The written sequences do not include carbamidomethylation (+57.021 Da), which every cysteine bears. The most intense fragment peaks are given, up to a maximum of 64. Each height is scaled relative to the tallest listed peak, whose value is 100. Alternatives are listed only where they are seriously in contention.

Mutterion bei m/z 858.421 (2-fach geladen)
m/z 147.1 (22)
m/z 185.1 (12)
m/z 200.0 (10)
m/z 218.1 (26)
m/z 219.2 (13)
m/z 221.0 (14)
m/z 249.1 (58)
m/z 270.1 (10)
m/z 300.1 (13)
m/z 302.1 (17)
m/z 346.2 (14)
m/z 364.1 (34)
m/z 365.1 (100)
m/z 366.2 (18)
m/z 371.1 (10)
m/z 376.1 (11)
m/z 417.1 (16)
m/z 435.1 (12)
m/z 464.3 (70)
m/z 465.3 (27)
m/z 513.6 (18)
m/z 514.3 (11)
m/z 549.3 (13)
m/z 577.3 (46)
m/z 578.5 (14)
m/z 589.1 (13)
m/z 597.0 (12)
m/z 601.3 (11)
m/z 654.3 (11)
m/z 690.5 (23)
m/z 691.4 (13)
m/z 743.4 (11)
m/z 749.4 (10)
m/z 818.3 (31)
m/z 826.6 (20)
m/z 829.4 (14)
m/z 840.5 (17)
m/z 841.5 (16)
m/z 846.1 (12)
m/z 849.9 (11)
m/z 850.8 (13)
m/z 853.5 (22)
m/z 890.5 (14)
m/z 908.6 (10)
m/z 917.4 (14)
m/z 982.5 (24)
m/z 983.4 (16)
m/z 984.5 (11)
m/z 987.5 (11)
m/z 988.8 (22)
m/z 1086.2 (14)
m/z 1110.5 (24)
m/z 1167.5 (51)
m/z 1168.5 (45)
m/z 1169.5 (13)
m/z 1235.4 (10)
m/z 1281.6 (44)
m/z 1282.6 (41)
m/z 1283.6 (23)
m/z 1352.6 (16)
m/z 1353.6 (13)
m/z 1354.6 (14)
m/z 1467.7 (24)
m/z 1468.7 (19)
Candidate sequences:
* M[+15.9949]TDANGQEYLIVFAK, high, 99%
PTMs: oxidation on M1
Theoretical neutral mass: 1714.8236 Da
Matched intensity: 66%
Bond coverage: 13 of 14
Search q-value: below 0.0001
Protein: Uncharacterized protein (HMPREF0389_00414, D6GS58)
Organism: Filifactor alocis
Explained peaks:
| m/z | ion |
|---|---|
| 147.1 | y_1 +K |
| 218.1 | y_2 +A |
| 365.1 | y_3 +F |
| 464.3 | y_4 +V |
| 577.3 | y_5 +I |
| 690.5 | y_6 +L |
| 853.5 | y_7 +Y |
| 982.5 | y_8 +E |
| 1110.5 | y_9 +Q |
| 1167.5 | y_10 +G |
| 1281.6 | y_11 +N |
| 1352.6 | y_12 +A |
| 1467.7 | y_13 +D |
| 249.1 | b_2 +M[+15.9949]T |
| 364.1 | b_3 +D |
| 435.1 | b_4 +A |
| 200.0 | y_2-H2O |
| 417.1 | b_4-H2O |
| 589.1 | b_6-NH3 |
| 846.1 | b_8-NH3 |
| 1235.4 | b_11-NH3 |
| 221.0 | a_2 |
| 366.2 | y_3 iso1 |
| 465.3 | y_4 iso1 |
| 578.5 | y_5 iso1 |
| 691.4 | y_6 iso1 |
| 983.4 | y_8 iso1 |
| 1168.5 | y_10 iso1 |
| 1282.6 | y_11 iso1 |
| 1353.6 | y_12 iso1 |
| 1468.7 | y_13 iso1 |

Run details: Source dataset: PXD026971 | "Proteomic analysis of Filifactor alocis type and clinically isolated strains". Organism: Filifactor alocis. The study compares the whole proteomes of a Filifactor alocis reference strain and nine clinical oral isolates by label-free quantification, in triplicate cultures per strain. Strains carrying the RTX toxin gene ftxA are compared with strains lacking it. Conditions of this sample: material: cells; medium: fastidious anaerobe agar; time: 3 days; extract: tryptic digest (PreOmics iST). The proteins underwent trypsin digestion. Run on Orbitrap Fusion, fragmented with HCD. Fragment tolerance: 0.5 m/z.